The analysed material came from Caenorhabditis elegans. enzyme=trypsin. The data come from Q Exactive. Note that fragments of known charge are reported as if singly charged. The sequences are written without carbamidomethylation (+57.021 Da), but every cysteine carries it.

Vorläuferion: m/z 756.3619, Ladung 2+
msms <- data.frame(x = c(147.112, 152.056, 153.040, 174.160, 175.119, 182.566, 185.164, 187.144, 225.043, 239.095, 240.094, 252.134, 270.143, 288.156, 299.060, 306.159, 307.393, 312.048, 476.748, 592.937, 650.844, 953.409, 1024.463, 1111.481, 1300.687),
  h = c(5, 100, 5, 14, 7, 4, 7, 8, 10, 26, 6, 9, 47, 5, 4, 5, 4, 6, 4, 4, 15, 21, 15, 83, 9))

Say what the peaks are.
1111.481 -> y9; 270.143 -> b3-H2O; 953.409 -> y7; 175.119 -> y1; 306.159 -> y2; 288.156 -> b3

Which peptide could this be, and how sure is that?
1. VSTISAEQFNEMR 99%

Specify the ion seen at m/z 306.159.
That's y2 at m/z 306.159, in other words the last 2 residues (MR), charge 1+.